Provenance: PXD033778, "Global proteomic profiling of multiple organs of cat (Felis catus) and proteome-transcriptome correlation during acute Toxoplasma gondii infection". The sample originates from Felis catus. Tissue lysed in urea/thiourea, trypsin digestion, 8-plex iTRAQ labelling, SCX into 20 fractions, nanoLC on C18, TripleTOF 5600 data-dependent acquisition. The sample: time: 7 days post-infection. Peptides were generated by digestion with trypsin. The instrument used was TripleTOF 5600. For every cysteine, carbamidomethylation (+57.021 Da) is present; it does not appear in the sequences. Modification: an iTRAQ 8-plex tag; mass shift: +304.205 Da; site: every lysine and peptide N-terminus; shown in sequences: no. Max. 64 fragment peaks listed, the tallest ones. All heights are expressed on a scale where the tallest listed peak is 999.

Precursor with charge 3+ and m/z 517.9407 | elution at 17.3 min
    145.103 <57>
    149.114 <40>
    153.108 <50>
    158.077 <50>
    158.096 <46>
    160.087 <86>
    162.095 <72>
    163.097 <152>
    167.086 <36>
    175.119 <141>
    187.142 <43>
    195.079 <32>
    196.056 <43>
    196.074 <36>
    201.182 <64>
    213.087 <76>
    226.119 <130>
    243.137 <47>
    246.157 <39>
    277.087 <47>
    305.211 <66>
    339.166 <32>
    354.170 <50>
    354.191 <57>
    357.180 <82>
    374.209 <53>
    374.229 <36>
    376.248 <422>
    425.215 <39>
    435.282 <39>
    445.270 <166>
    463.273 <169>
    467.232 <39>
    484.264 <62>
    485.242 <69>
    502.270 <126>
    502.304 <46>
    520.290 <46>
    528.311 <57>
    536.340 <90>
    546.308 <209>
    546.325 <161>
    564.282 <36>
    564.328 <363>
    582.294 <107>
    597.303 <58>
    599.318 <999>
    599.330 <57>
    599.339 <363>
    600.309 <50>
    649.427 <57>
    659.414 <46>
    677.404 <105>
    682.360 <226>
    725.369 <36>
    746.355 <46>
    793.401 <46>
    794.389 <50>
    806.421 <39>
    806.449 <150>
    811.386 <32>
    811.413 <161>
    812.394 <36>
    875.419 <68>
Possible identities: {"ASTIEM(ox)PQQAR": "99%"}
Modified residues: oxidation on M6
Chemical formula: C57[13C]7H110N19[15N]O22S
Calculated monoisotopic mass: 1550.8029 Da
Precursor mass error: -1.7 ppm
Intensity explained: 45%
Bond coverage: 10 of 10
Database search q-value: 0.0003
Protein match: Phospholamban (PLN, A0ABI7XMV7)
Measured neutral mass: 1550.800 Da
Stretches of unproven order: none
Identified fragments: 376.248 -> b1, 564.328 -> b3, 682.360 -> y6-CH4SO, 463.273 -> b2, 445.270 -> b2-H2O, 546.325 -> b3-H2O, 806.449 -> b5, 175.119 -> y1, 502.270 -> y4, 582.294 -> y5-NH3, 677.404 -> b4, 536.340 -> a3, 357.180 -> y3-NH3, 485.242 -> y4-NH3, 875.419 -> y7, 305.211 -> whole tag, 484.264 -> y4-H2O, 599.330 -> y5, 374.209 -> y3, 158.096 -> y1-NH3, 659.414 -> b4-H2O, 746.355 -> y6, 435.282 -> a2, 246.157 -> y2, 425.215 -> internal PQQA